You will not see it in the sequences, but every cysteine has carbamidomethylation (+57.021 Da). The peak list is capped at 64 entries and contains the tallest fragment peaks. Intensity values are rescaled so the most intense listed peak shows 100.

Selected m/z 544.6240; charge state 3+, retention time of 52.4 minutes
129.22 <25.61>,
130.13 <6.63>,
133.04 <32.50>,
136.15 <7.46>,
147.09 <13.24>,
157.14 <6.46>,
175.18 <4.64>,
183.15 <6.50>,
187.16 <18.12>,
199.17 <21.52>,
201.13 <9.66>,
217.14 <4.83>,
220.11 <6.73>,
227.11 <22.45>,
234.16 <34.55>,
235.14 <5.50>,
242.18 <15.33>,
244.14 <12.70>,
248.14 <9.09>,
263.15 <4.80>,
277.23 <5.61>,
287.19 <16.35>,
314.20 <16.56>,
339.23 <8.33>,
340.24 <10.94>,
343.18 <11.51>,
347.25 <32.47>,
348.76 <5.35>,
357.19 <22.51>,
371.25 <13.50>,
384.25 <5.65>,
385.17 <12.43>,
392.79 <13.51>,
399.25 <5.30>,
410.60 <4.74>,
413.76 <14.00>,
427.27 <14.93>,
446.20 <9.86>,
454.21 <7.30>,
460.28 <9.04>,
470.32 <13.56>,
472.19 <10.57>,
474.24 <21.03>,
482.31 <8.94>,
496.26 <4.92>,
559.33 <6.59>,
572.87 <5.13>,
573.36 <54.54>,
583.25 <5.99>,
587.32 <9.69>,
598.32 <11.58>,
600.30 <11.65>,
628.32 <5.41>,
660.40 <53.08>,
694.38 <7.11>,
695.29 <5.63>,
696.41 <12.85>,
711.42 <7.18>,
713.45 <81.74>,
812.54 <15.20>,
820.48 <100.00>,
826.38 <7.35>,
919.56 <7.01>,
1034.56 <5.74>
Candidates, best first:
1. LKEVQDVCSP(+15.99)IISK (75%)
Peak assignments: y1 147.09 | y2-17 217.14 | y2 234.16 | b2 242.18 | y5^2 287.19 | a3 343.18 | y3 347.25 | b6^2 357.19 | b3 371.25 | y4 or y8^2 460.28 | b4 470.32 | y10-18^2 572.87 | y5 573.36 | b5 598.32 | y6 660.40 | b6 713.45 | b7 812.54 | y7 820.48 | y8 919.56 | y9 1034.56

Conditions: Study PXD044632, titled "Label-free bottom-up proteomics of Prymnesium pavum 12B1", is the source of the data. Sample from Prymnesium parvum. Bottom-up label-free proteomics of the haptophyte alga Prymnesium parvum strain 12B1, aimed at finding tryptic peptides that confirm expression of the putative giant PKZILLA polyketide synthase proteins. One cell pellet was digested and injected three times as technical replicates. Protease for the digest: trypsin. Instrument = Orbitrap Fusion; fragmentation = HCD. Fragments were measured at unit resolution, so match them within 0.5 m/z.